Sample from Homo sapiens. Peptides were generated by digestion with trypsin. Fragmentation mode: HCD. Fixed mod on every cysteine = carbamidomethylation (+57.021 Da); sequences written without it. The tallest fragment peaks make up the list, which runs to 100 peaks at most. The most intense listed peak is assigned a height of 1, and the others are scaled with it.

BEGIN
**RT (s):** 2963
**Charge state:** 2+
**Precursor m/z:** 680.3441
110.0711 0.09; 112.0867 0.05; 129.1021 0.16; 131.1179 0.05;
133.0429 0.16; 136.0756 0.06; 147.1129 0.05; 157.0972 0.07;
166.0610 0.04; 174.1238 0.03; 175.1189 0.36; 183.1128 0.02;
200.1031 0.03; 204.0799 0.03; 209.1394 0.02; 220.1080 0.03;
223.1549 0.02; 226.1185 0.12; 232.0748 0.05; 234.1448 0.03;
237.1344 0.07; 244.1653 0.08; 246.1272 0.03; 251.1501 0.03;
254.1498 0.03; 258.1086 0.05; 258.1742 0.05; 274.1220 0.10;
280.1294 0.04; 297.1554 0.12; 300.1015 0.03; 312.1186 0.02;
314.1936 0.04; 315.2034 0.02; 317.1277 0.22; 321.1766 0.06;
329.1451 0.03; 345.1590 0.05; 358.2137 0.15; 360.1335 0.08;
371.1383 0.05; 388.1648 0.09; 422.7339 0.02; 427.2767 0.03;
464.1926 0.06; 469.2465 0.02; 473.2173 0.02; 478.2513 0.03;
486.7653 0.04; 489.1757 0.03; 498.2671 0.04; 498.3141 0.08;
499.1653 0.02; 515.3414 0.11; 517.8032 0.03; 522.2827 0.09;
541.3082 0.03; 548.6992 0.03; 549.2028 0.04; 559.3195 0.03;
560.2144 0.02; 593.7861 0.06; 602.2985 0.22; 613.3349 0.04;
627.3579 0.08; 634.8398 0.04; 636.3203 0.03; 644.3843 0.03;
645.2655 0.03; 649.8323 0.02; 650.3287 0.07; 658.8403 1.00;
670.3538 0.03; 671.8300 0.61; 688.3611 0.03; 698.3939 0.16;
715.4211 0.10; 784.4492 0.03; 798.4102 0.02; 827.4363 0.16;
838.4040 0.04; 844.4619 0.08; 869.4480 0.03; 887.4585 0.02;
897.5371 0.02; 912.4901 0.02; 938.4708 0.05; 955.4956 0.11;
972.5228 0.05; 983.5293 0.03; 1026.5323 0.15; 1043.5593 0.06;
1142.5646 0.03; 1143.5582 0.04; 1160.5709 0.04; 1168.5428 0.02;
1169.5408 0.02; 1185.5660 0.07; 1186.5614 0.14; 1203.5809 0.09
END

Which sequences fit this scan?
[+43.0058]-LCAQEAEALRR (almost certain)

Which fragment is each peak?
175.1189,y1
515.3414,y4
644.3843,y5
715.4211,y6
358.2137,y6^2
844.4619,y7
422.7339,y7^2
972.5228,y8
486.7653,y8^2
1043.5593,y9
522.2827,y9^2
1203.5809,y10
602.2985,y10^2
157.0972,b1
317.1277,b2
388.1648,b3
645.2655,b5
1185.5660,b10
314.1936,y2-17
427.2767,y3-17
498.3141,y4-17
627.3579,y5-17
698.3939,y6-17
827.4363,y7-17
955.4956,y8-17
478.2513,y8-17^2
1026.5323,y9-17
1186.5614,y10-17
593.7861,y10-17^2
1168.5428,b10-17
129.1021,a1
671.8300,precursor-17^2
200.1031,internal AQ
204.0799,internal CA-28
232.0748,internal CA
258.1086,internal QE
329.1451,internal AQE
360.1335,internal CAQ
489.1757,internal CAQE
112.0867,immonium R-17
133.0429,immonium C(cam)
1169.5408,b10-17 isotope

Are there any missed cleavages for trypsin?
Total missed: 1 (after R10).